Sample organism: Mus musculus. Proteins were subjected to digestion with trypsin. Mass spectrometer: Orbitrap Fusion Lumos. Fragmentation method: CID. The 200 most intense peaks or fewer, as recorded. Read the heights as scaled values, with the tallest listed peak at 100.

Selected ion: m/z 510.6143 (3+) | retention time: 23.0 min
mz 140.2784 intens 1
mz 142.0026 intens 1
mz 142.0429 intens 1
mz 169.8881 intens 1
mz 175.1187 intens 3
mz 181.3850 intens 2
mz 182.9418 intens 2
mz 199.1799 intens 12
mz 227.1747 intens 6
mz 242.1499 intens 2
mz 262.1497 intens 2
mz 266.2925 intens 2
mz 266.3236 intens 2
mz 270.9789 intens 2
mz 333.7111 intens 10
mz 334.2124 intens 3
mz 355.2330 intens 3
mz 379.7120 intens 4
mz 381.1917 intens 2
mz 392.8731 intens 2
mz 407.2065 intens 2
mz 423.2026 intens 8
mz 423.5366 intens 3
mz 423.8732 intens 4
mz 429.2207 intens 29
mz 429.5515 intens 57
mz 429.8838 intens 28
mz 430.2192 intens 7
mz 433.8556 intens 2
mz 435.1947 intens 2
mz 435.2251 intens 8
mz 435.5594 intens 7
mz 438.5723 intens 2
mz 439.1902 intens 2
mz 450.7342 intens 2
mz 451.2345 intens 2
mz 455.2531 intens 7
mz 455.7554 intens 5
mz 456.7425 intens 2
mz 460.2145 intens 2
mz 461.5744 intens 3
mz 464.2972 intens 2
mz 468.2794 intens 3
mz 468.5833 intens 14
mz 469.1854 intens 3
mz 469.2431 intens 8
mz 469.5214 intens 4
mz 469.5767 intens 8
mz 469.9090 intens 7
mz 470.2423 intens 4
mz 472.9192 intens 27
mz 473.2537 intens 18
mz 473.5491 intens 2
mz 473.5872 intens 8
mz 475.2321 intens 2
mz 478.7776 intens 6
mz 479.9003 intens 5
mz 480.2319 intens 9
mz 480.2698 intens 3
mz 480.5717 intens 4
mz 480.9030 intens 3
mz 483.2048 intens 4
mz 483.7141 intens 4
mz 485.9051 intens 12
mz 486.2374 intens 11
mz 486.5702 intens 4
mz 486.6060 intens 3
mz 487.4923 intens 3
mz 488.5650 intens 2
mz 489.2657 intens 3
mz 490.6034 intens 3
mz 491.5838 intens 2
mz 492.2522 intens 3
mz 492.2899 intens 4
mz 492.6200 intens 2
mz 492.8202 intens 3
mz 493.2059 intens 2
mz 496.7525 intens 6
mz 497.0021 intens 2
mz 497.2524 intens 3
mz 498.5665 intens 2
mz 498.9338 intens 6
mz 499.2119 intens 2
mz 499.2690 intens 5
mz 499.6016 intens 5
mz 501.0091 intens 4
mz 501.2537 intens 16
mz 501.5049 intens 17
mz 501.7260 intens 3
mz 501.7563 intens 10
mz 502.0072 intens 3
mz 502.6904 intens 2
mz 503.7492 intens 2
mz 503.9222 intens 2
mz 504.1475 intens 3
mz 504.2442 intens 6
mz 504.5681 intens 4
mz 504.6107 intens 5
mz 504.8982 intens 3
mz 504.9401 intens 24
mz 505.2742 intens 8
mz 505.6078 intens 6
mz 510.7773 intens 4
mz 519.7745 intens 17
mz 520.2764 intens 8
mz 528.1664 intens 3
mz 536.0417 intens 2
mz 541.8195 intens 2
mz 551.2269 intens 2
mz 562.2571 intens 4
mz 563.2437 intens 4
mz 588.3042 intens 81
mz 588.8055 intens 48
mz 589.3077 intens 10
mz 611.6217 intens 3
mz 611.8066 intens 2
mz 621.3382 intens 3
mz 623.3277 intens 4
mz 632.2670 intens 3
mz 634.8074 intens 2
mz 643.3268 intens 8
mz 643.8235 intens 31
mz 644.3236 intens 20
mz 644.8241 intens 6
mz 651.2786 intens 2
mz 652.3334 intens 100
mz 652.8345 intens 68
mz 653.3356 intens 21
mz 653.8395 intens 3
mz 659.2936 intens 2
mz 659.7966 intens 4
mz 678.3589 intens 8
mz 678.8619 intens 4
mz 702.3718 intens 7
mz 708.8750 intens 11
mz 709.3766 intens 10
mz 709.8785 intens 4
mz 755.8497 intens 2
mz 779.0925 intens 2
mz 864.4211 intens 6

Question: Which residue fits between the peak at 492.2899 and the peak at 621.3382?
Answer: The interval measures 129.0483 and matches glutamate (E), residue mass 129.0426.

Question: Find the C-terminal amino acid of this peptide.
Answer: That is arginine (R).

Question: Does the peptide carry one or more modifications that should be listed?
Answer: The answer is no.

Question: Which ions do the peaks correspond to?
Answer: y10^2 = 652.3334, y9^2 = 588.3042, y10^2+i = 652.8345, y9^2+i = 588.8055, y10-17^2 = 643.8235, y11^3 = 472.9192, prec-17^3 = 504.9401, y10^2+2i = 653.3356, y10-17^2+i = 644.3236, y11^3+i = 473.2537, y8^2 = 519.7745, a2 = 199.1799, y11^2 = 708.8750, y5^2 = 333.7111, y9^2+2i = 589.3077, y11^2+i = 709.3766, y11^3+2i = 473.5872, prec-17^3+i = 505.2742, y10-18^2 = 643.3268, y8^2+i = 520.2764, y10^3 = 435.2251, b11^2 = 678.3589, y10^3+i = 435.5594, y7^2 = 455.2531, b7 = 864.4211, y10-17^2+2i = 644.8241, prec-17^3+2i = 505.6078, b2 = 227.1747, y7^2+i = 455.7554, prec-18^3 = 504.6107, y11^2+2i = 709.8785, b11^2+i = 678.8619, b4 = 492.2899, y3 = 468.2794, y10^2+3i = 653.8395, y5^2+i = 334.2124, b5 = 621.3382, y1 = 175.1187, b3 = 355.2330, a4 = 464.2972, internal LQ = 242.1499

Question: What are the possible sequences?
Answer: LLQHENEVVHRR
Estimated confidence: confident, 99%
Alternatives: n/a